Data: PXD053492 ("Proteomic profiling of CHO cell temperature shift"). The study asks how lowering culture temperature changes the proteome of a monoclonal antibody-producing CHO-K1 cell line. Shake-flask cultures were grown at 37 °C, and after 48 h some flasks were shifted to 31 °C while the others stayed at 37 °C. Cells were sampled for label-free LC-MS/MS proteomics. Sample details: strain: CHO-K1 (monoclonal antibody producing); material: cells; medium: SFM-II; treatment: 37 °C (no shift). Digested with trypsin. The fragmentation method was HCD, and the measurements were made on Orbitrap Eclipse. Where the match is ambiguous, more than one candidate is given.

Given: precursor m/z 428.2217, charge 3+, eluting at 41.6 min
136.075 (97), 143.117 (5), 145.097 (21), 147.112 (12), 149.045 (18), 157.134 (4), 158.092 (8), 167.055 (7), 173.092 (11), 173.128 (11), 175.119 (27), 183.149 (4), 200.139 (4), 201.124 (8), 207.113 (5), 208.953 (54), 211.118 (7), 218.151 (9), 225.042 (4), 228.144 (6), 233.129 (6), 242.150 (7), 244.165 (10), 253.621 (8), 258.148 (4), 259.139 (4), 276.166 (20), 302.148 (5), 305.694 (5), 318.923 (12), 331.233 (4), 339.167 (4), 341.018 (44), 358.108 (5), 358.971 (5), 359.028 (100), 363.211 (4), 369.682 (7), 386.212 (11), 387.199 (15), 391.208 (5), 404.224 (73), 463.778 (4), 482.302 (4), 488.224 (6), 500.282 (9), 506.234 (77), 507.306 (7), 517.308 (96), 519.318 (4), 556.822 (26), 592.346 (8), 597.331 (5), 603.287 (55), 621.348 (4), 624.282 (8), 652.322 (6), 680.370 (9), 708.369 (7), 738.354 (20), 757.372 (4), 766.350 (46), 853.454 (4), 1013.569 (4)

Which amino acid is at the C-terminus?
Arginine, symbol R.

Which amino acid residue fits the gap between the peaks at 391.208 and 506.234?
Subtraction gives 115.026, which matches the residue mass of aspartate (D) (115.027).

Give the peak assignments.
136.075  Imm-Y
158.092  y1-NH3
175.119  y1
211.118  b2-NH3
228.144  b2
242.150  int. LQ
253.621  b4^2
259.139  y2-NH3
276.166  y2
302.148  b5^2
363.211  a3
386.212  y3-H2O
387.199  y3-NH3
391.208  b3
404.224  y3
488.224  b4-H2O
500.282  y4-NH3
506.234  b4
517.308  y4
603.287  b5
680.370  y5
738.354  a6
766.350  b6

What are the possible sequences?
ARYDPYLQTR
Confidence in the match: 99%
Not ruled out: n/a

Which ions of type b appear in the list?
b2, b3, b4, b5 and b6.

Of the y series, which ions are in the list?
y1, y2, y3, y4 and y5.

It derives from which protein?
Elongator complex protein 3 (Elp3, G3I6L2), residues 149 to 158.